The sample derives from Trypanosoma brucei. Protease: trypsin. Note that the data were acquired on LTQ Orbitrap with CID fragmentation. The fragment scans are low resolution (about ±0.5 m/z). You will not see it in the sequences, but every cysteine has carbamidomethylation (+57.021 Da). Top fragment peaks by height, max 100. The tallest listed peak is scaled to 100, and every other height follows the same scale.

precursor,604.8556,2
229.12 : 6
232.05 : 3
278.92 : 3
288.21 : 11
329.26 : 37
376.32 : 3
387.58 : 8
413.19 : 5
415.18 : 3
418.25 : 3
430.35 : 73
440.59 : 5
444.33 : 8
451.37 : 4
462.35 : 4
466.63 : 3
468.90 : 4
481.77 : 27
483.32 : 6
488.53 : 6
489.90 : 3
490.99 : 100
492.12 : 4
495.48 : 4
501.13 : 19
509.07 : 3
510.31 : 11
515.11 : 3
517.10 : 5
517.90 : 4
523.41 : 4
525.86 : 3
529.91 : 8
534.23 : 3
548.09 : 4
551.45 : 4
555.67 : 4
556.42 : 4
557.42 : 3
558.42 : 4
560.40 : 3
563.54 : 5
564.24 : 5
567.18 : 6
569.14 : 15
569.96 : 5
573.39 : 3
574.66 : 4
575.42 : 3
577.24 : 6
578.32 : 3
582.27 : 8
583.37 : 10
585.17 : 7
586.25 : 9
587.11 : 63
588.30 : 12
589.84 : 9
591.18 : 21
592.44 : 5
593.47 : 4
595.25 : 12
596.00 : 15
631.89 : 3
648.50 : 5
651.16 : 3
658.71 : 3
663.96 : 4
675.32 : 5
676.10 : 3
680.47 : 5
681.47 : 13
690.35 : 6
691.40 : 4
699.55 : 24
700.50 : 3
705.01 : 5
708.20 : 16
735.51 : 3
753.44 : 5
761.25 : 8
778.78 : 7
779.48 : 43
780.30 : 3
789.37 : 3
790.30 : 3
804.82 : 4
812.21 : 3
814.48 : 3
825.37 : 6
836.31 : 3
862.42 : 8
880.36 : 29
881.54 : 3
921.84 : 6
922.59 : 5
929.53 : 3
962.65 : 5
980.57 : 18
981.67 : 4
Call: EVPAIVVATPGR
Confidence: 99%
Also possible: none close
Calculated mass: 1207.6925 Da; Mass error: +3.5 ppm; Explained intensity: 50%; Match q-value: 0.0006; Organism: Trypanosoma brucei; Observed mass: 1207.697 Da
Labelled peaks: b2 at 229.12, y2 at 232.05, y3 at 329.26, y4 at 430.35, y10-H2O++ at 481.77, y10++ at 490.99, y5 at 501.13, b5 at 510.31, y6-NH3 at 583.37, precursor-H2O++ at 596.00, y7-H2O at 681.47, y7 at 699.55, y7 M+1 at 700.50, b7 at 708.20, b8 at 779.48, b8 M+1 at 780.30, b9-H2O at 862.42, b9 at 880.36, b9 M+1 at 881.54, y10 at 980.57, y10 M+1 at 981.67